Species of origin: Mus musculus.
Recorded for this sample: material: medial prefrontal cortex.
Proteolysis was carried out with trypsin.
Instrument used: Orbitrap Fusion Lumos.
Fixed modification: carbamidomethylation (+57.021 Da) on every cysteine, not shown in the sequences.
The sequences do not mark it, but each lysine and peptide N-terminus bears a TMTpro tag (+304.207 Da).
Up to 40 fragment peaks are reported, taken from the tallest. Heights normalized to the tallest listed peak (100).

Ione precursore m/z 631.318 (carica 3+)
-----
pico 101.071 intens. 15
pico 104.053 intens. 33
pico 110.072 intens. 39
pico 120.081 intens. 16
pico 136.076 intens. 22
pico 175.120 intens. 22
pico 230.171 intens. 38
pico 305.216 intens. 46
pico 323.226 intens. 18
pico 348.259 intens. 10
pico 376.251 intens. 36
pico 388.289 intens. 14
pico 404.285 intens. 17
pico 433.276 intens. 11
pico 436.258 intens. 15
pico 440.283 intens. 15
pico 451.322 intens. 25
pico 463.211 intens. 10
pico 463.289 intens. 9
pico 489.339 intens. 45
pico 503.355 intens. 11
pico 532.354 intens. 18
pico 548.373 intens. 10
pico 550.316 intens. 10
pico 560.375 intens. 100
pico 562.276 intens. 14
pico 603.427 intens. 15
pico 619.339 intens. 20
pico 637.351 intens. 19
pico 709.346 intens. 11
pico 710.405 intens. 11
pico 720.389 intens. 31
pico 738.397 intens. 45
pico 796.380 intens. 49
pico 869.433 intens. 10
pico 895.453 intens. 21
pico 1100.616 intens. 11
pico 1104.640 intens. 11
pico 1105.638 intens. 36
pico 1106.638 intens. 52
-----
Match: ASSSTMQVSFVCQR (high)
Molecular formula: C72[13C]7H131N21[15N]2O26S2
Backbone bonds with an ion: 12 of 13
From protein: Beclin-1 (Becn1, O88597)
Residues: 6-19
Organism: Mus musculus
Measured neutral mass: 1890.932 Da
Marked peaks: 175.120 = y1; 463.211 = y3; 562.276 = y4; 709.346 = y5; 796.380 = y6; 895.453 = y7; 376.251 = b1; 463.289 = b2; 550.316 = b3; 637.351 = b4; 738.397 = b5; 869.433 = b6; 619.339 = b4-18; 720.389 = b5-18; 348.259 = a1; 710.405 = a5; 101.071 = imm. Q; 104.053 = imm. M; 120.081 = imm. F; 305.216 = tag ion